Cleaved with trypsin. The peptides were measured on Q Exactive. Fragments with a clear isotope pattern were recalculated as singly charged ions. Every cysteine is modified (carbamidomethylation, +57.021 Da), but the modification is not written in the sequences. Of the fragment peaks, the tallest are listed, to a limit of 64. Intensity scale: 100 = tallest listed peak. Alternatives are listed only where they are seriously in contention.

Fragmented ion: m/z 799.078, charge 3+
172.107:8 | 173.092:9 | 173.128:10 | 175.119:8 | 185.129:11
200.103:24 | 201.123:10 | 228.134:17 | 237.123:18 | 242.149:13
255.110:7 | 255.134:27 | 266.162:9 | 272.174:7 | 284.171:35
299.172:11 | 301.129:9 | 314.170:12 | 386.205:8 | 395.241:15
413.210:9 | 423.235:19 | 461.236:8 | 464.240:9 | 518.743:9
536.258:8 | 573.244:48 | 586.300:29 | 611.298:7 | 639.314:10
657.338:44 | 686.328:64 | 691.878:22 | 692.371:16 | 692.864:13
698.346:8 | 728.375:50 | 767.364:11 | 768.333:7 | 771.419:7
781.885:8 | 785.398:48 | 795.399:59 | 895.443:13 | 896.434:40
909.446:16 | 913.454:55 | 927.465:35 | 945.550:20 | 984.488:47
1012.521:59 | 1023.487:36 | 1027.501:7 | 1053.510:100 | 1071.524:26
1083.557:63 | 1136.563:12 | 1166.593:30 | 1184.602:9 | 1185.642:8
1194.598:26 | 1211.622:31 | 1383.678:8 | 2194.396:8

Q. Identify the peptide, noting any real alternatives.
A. TALHYAAAQGSLQAVQVLCEHK (99%)

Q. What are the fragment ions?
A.
m/z 284.171: y2+
m/z 413.210: y3+
m/z 573.244: y4+
m/z 686.328: y5+
m/z 785.398: y6+
m/z 913.454: y7+
m/z 1012.521: y8+
m/z 1083.557: y9+
m/z 1211.622: y10+
m/z 173.092: b2+
m/z 423.235: b4+
m/z 586.300: b5+
m/z 657.338: b6+
m/z 728.375: b7+
m/z 927.465: b9+
m/z 464.240: b9++
m/z 984.488: b10+
m/z 1071.524: b11+
m/z 536.258: b11++
m/z 1184.602: b12+
m/z 266.162: y2-H2O+
m/z 895.443: y7-H2O+
m/z 896.434: y7-NH3+
m/z 1194.598: y10-NH3+
m/z 639.314: b6-H2O+
m/z 909.446: b9-H2O+
m/z 1053.510: b11-H2O+
m/z 1166.593: b12-H2O+
m/z 395.241: a4+
m/z 172.107: int(AQ-CO)
m/z 173.128: int(SL-CO)
m/z 185.129: int(AL)
m/z 200.103: int(AQ)
m/z 201.123: int(SL)
m/z 228.134: int(VQ)
m/z 242.149: int(LQ)
m/z 299.172: int(QAV)
m/z 301.129: int(HY)
m/z 386.205: int(QGSL)

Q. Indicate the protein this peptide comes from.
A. Ankycorbin (Rai14, Q5U312), residues 121 to 142.

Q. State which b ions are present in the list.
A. b2, b4, b5, b6, b7, b9, b10, b11 and b12.

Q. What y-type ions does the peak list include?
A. y2, y3, y4, y5, y6, y7, y8, y9 and y10.